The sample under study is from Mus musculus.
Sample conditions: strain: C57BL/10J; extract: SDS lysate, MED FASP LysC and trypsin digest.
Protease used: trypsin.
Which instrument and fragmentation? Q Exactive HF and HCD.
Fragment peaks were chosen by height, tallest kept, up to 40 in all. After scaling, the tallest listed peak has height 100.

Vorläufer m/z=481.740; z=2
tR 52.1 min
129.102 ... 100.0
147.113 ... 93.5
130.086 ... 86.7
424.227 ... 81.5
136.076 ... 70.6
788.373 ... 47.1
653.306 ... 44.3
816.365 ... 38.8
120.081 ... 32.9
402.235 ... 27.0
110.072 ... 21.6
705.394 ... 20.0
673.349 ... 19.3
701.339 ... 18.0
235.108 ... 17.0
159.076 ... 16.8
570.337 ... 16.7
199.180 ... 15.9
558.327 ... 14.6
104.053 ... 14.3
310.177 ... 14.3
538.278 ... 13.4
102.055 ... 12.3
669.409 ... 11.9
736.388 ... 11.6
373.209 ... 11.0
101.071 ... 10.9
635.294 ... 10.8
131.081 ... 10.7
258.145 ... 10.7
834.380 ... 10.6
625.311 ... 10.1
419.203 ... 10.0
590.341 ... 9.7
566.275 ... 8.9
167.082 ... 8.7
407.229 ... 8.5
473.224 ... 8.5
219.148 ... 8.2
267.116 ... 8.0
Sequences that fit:
1. DFRFSYK | 99%
Formula: C46H63N11O12; Share of listed intensity explained: 68%; Cleavages seen: 5 of 6; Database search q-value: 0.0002; Measured neutral mass: 961.465 Da
Ion assignments: 120.081: immonium F; 129.102: y1-H2O; 130.086: y1-NH3; 136.076: immonium Y; 147.113: y1; 235.108: a2; 310.177: y2; 419.203: b3; 424.227: y6 2+; 473.224: prec-NH3 2+; 538.278: a4; 566.275: b4; 625.311: a5; 635.294: b5-H2O; 653.306: b5; 788.373: a6; 816.365: b6